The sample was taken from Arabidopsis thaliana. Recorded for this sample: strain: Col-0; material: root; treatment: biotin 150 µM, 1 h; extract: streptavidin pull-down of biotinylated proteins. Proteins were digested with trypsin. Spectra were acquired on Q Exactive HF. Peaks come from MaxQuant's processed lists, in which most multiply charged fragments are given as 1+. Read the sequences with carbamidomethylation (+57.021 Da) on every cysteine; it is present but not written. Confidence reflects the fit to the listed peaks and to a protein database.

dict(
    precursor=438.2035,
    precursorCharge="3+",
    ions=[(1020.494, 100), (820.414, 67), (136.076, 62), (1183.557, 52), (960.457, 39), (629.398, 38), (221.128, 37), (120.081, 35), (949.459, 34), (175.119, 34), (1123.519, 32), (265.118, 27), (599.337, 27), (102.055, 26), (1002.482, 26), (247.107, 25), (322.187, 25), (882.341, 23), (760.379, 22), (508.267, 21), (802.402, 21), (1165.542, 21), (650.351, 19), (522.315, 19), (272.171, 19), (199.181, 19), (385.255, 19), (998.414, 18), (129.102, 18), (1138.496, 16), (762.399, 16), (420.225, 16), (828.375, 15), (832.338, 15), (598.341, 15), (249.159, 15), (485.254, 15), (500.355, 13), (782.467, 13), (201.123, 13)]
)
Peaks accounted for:
- 175.12: y1
- 272.17: y2
- 385.26: y3
- 522.32: y4
- 782.47: y6
- 949.46: y7
- 1020.49: y8
- 1183.56: y9
- 1138.50: b9
- 1002.48: y8-18
- 1165.54: y9-18
- 102.06: a1
- 265.12: a2
- 120.08: imm. F
- 136.08: imm. Y
Top hit: EYAEFLHLPR with a calcium ion in place of two protons (+37.947 Da); the site is not settled (fairly confident)
Precursor neutral mass: 1311.589 Da